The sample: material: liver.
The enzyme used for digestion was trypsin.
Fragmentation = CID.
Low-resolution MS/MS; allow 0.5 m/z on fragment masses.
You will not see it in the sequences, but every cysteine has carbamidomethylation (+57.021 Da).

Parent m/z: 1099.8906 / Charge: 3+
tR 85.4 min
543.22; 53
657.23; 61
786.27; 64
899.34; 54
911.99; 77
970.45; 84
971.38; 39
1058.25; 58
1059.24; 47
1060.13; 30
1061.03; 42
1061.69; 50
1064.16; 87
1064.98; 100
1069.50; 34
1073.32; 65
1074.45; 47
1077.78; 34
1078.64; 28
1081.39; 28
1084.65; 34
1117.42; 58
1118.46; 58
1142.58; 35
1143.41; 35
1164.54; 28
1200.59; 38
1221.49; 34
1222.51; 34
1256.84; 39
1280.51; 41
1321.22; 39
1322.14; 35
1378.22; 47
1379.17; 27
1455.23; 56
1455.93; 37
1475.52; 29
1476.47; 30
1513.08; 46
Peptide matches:
1) LCDPSEQALYGKLPIFGQYFALENPGTIR - good, 90%
Modified residues: only the fixed ones | Mass error: -1.2 ppm | Backbone bonds with an ion: 11 of 28 | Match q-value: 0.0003 | Observed mass: 3296.650 Da | Residues whose order the peaks leave open: L1-C2, D3-L9, G11-L13, P14-Q18, P25-R29
Labelled peaks: 543.22 -> y5, 657.23 -> y6, 786.27 -> y7, 899.34 -> y8, 911.99 -> y16(2+), 970.45 -> y9, 971.38 -> y9 isotope, 1061.03 -> y19(2+), 1117.42 -> y10, 1142.58 -> y20(2+), 1164.54 -> b20(2+), 1200.59 -> b21(2+), 1256.84 -> b22(2+), 1280.51 -> y11, 1321.22 -> b23(2+), 1378.22 -> b24(2+), 1455.23 -> b26(2+) or y26(2+), 1475.52 -> b13, 1476.47 -> b13 isotope, 1513.08 -> y27(2+)